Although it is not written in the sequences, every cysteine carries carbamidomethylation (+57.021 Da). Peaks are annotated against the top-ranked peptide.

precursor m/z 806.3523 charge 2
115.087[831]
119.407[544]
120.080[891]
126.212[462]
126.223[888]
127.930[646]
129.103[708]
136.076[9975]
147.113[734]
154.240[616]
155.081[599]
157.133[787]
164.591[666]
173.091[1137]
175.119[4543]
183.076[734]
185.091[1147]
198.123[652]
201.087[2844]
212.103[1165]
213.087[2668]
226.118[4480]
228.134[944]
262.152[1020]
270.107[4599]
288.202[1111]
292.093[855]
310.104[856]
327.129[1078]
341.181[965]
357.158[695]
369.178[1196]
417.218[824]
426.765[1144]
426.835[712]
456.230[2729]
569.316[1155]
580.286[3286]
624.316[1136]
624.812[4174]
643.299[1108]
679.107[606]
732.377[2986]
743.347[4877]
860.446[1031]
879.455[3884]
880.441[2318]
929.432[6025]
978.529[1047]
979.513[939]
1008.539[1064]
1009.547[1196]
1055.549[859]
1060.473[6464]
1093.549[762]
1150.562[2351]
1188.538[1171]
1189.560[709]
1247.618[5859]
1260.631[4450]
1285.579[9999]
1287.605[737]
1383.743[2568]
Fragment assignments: 175.119 y_1+; 417.218 y_3+; 580.286 y_4+; 743.347 y_5+; 929.432 y_6+; 1060.473 y_7+; 1188.538 y_8+; 1285.579 y_9+; 643.299 y_9++; 213.087 b_2+; 327.129 b_3+; 310.104 b_3-NH3+; 185.091 a_2+; 198.123 internal PQ-CO; 212.103 internal PN; 226.118 internal PQ; 357.158 internal PQM; 136.076 Imm-Y
Best hit: DPNPQMWYYNQR
Conf.: 0.99
Mods: none; Formula: C72H98N20O21S; Calculated monoisotopic mass: 1610.6936 Da; Precursor error: -2.2 ppm; Explained intensity: 47%; Bonds covered: 9 of 11; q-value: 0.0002; Measured neutral mass: 1610.690 Da

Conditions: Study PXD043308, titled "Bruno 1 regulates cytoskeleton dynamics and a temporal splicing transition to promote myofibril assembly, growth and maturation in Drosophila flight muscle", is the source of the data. The sample was prepared from Drosophila melanogaster. The sample: material: flight muscle. The sample was digested using trypsin. MS instrument: Q Exactive HF | fragmentation: HCD.